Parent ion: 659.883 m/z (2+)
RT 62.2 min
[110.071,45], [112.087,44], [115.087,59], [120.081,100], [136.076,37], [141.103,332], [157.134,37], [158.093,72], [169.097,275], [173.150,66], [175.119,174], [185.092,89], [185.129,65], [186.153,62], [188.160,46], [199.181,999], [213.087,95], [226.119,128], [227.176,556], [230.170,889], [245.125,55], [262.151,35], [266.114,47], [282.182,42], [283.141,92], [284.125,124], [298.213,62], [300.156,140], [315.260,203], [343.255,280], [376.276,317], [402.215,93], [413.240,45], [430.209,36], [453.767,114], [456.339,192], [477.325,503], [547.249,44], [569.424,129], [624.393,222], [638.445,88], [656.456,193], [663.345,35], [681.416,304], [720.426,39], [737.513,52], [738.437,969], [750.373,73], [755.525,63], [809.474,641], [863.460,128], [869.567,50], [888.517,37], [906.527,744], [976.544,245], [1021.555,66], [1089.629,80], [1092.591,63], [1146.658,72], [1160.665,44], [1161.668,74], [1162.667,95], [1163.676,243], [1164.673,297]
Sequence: LLADPAGGFTK(tmt)
Assignment confidence: 0.99
Backbone bonds with an ion: 9 of 10
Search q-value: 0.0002
Source protein: Peroxiredoxin-5 (Prx5, Q960M4)
Species: Drosophila melanogaster
Measured neutral mass: 1317.751 Da
Order not shown by the fragments: none
Matched peaks: F immonium = 120.081 | internal PA-CO = 141.103 | internal LA-CO = 157.134 | internal PA = 169.097 | internal DP-CO = 185.092 | internal LA = 185.129 | a(2) = 199.181 | internal DP = 213.087 | internal PAG = 226.119 | b(2) = 227.176 | tag ion = 230.170 | internal PAGG = 283.141 | internal ADP = 284.125 | b(3) = 298.213 | internal LAD = 300.156 | y(1) = 376.276 | b(4) = 413.240 | internal PAGGF = 430.209 | y(7)(2+) = 453.767 | y(2) = 477.325 | y(3) = 624.393 | y(4) = 681.416 | y(5)-H2O = 720.426 | y(5) = 738.437 | y(6) = 809.474 | y(7)-H2O = 888.517 | y(7) = 906.527 | y(8) = 1021.555 | y(9) = 1092.591

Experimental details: The sample was prepared from Drosophila melanogaster. EdU pulse (about 10 min) or thymidine chase (30 min), formaldehyde fixation, click biotinylation, streptavidin capture; trypsin digestion, TMT10plex labelling, MudPIT LC-MS/MS on Exploris 480 (embryos) or Q Exactive HF (S2 cells), Proteome Discoverer search results. Sample details: extract: iPOND streptavidin pull-down of EdU-labelled nascent chromatin; multiplexed conditions: EdU pulse and thymidine chase replicates. Digestion protease: trypsin. Fragmentation was done with HCD.